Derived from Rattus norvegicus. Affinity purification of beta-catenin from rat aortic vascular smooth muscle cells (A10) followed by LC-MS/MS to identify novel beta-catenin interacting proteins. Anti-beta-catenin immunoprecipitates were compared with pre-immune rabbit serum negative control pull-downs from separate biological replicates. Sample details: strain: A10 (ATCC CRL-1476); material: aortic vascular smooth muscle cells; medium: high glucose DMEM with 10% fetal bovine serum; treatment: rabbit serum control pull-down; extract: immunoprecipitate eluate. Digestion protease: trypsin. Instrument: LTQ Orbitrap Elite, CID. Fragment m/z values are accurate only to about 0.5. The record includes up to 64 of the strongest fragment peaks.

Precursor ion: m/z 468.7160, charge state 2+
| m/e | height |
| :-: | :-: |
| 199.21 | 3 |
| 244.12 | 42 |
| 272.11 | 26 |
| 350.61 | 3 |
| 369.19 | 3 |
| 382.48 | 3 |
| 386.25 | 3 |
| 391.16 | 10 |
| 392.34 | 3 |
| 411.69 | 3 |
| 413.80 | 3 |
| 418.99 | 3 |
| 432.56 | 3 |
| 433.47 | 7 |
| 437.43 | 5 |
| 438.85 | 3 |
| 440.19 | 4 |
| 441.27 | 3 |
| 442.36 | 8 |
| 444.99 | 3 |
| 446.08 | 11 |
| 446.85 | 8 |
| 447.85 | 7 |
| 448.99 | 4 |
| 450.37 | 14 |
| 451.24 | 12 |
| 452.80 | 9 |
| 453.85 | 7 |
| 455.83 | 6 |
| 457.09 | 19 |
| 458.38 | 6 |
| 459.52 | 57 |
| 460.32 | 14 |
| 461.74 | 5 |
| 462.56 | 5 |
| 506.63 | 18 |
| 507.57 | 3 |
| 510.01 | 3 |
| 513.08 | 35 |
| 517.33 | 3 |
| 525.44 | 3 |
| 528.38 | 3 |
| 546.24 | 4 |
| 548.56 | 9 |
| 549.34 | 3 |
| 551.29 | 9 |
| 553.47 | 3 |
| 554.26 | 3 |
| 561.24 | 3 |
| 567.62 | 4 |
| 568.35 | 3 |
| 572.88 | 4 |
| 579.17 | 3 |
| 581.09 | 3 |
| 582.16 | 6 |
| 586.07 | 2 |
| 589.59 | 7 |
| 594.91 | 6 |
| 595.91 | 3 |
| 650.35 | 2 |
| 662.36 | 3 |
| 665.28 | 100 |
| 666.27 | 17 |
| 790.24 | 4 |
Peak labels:
- y3, 391.16
- y4, 551.29
- y5, 665.28
- b2, 272.11
- b3, 386.25
- b4, 546.24
- b6, 790.24
- b3-NH3, 369.19
- a2, 244.12
- prec-H2O++, 459.52
- y3 13C, 392.34
- y5 13C, 666.27
Top hit: [+57.0215]-DVNC[+57.0215]PFK
Estimated confidence: 30%
Close rivals: D[+57.0215]VNC[+57.0215]PFK [15%]